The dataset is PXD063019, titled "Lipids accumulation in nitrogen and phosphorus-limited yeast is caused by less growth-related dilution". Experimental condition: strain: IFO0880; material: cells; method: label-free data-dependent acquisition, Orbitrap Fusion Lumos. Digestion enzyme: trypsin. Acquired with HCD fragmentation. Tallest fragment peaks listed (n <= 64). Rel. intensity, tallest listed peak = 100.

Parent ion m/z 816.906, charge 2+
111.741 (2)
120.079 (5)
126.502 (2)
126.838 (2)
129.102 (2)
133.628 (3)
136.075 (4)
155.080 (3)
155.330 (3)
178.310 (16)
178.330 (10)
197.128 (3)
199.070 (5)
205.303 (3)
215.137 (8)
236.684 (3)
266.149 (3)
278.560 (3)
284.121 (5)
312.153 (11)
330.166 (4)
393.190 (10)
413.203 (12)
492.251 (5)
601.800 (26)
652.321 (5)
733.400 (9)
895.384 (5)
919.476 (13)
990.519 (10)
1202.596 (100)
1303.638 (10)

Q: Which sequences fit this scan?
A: ESLTPDAWQLVSMR
Certainty: 0.99
Not ruled out: -

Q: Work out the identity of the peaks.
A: int. LT-H2O at 197.128, b2-H2O at 199.070, int. LT at 215.137, int. PDA at 284.121, b3-H2O at 312.153, b3 at 330.166, y3 at 393.190, b4-H2O at 413.203, y4 at 492.251, y10 2+ at 601.800, y11 2+ at 652.321, y6 at 733.400, y7 at 919.476, y8 at 990.519, y10 at 1202.596, y11 at 1303.638

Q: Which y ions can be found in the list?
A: y3, y4, y6, y7, y8, y10 and y11.